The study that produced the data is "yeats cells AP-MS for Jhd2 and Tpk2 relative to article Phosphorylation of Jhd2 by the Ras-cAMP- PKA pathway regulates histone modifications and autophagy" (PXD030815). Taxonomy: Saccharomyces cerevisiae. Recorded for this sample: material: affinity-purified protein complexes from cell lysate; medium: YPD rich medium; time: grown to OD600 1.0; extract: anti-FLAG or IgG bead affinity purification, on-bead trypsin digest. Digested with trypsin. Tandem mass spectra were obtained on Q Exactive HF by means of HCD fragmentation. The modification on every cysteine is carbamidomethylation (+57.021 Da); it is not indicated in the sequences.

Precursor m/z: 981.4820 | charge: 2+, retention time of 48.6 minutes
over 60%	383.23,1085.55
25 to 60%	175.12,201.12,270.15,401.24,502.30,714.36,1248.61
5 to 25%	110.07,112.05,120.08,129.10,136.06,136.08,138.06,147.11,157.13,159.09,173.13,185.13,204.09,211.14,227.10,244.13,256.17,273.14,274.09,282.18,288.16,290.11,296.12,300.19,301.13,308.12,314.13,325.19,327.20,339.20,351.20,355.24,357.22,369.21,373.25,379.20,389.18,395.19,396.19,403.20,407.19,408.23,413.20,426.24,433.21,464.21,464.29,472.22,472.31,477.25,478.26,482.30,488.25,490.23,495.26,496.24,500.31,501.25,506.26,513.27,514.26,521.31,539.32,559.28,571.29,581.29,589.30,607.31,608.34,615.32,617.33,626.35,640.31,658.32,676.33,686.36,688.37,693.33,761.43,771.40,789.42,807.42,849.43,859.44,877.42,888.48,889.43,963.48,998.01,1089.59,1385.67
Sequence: AIAASYHYPEIEDLVDR
Chance of being right: 99%
PTMs: none
Theoretical neutral mass: 1960.9531 Da
Explained intensity: 30%
Cleavages seen: 9 of 16
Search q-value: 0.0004
From protein: Large ribosomal subunit protein uL10 (RPP0, P05317)
Protein's organism: Saccharomyces cerevisiae
Neutral mass: 1960.949 Da
Termini: one end was not made by the enzyme
Order taken from the database: A1-I2, S5-Y6, P9-E12, L14-D16
What each peak is:
110.07: imm. H
136.08: imm. Y
157.13: a2
175.12: y1
185.13: b2
256.17: b3
327.20: b4
502.30: y4
559.28: b6-18
617.33: y5
686.36: a7
714.36: b7
849.43: a8
877.42: b8
889.43: y15^2
1085.55: y9
1248.61: y10
1385.67: y11